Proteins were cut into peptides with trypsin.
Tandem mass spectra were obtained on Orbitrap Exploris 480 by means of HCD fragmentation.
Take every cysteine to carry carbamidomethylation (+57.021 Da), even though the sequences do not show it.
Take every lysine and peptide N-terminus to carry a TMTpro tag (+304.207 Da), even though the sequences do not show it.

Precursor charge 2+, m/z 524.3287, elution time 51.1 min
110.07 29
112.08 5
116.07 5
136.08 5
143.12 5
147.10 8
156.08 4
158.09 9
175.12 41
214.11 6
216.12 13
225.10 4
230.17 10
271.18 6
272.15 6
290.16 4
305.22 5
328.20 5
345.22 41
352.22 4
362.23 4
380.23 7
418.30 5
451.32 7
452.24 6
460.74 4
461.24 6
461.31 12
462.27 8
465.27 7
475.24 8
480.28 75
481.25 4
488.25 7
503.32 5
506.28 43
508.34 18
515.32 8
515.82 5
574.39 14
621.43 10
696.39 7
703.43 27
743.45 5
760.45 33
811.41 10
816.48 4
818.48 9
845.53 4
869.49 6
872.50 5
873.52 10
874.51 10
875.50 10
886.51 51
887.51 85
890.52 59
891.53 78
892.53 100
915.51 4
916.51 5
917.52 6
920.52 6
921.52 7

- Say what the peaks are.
  175.12 (y1 +R); 345.22 (y3 +GI); 362.23 (b1 +G); 574.39 (b3 +VL); 703.43 (b4 +E); 760.45 (b5 +G); 158.09 (y1-NH3); 271.18 (y2-NH3); 328.20 (y3-NH3); 515.32 (p-H2O++); 515.82 (p-NH3++); 305.22 (intact tag)

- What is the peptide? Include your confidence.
  GVLEGIR (confidence 98%)

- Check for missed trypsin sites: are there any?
  None.

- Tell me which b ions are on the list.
  b1, b3, b4 and b5.